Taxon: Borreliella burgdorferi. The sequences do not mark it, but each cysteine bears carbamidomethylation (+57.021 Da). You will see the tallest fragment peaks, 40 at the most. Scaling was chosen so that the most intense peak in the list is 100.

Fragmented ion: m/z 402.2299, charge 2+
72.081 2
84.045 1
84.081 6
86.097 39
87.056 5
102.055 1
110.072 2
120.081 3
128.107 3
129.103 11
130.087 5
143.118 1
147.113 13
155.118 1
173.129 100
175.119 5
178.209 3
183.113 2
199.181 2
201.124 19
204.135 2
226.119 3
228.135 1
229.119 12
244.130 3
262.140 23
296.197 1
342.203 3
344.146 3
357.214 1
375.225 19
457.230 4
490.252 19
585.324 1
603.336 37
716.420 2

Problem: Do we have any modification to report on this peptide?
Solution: The answer is yes: deamidation on N5.

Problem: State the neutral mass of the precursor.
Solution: 802.445 Da. Working: subtract the proton mass 1.00728 from the m/z, then multiply by 2.

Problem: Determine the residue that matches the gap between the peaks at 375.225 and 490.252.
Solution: The residue matching the gap of 115.027 is aspartate (D), residue mass 115.027.

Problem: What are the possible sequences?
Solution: SIIDN[+0.9840]LK (very likely); alternatively SIIDLN[+0.9840]K (long shot)

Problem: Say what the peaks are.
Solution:
147.11 → y1
375.23 → y3
490.25 → y4
603.34 → y5
716.42 → y6
201.12 → b2
129.10 → y1-H2O
130.09 → y1-NH3
357.21 → y3-H2O
585.32 → y5-H2O
183.11 → b2-H2O
296.20 → b3-H2O
173.13 → a2
229.12 → int. ID
342.20 → int. IID
344.15 → int. IDN[+0.9840]
457.23 → int. IIDN[+0.9840]
84.08 → imm(K-NH3)
86.10 → imm(L/I)

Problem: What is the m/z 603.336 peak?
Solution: For m/z 603.336, the assignment is y5: the last 5 residues (IDNLK), charge 1+.

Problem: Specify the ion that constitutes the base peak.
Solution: That peak, m/z 173.129, is a2: the first 2 residues (SI), charge 1+, minus CO.

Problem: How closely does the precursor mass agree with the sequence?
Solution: The theoretical m/z is 402.2291, which gives an error of +2.0 ppm.